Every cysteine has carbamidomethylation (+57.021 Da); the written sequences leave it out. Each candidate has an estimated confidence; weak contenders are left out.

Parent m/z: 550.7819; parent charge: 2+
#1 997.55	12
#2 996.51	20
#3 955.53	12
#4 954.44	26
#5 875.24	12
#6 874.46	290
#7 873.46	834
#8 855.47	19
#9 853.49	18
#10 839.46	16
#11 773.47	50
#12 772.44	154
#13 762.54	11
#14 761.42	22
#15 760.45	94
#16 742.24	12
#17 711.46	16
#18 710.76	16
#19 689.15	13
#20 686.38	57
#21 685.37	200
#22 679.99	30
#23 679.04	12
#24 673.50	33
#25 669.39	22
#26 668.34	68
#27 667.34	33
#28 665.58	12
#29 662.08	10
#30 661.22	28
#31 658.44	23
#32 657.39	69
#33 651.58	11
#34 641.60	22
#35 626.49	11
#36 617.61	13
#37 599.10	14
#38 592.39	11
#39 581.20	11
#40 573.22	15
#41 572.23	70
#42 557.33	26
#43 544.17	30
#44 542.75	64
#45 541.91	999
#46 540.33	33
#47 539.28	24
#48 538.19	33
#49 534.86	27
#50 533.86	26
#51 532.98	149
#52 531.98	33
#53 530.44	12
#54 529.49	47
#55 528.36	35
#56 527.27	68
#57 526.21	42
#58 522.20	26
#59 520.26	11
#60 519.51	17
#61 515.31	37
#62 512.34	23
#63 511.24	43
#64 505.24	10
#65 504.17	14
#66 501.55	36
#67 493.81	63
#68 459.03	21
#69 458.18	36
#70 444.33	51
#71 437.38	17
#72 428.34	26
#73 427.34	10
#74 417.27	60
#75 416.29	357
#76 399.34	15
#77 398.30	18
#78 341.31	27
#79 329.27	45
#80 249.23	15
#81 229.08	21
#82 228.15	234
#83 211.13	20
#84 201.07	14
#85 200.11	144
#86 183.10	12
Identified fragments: 200.11 [a2] | 211.13 [b2-NH3] | 228.15 [b2] | 329.27 [b3] | 416.29 [y4] | 417.27 [y4 iso1] | 444.33 [b4] | 493.81 [y9²⁺] | 526.21 [y5-H2O] | 527.27 [y5-NH3] | 540.33 [b5-NH3] | 541.91 [prec-H2O²⁺] | 557.33 [b5] | 667.34 [b6-H2O] | 668.34 [b6-NH3] | 669.39 [b6-NH3 iso1] | 685.37 [b6] | 686.38 [b6 iso1] | 772.44 [y7] | 773.47 [y7 iso1] | 873.46 [y8] | 874.46 [y8 iso1] | 954.44 [b9] | 955.53 [b9 iso1]
Sequence: NLTDLQPGDK (confident)
Chemical formula: C46H77N13O18
Monoisotopic mass: 1099.5510 Da
Share of listed intensity explained: 71%
Bonds covered: 7 of 9
Precursor neutral mass: 1099.549 Da

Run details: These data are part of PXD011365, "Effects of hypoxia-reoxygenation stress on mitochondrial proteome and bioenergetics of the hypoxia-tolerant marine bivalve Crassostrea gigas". Material from Magallana gigas was analysed. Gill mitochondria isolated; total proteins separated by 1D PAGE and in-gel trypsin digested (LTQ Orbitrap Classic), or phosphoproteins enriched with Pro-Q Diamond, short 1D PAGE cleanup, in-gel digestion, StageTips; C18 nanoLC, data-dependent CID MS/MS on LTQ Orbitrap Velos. Conditions of this sample: material: gill mitochondria; extract: phosphoprotein-enriched mitochondrial proteins. Digestion enzyme: trypsin. Low-resolution MS/MS; allow 0.5 m/z on fragment masses.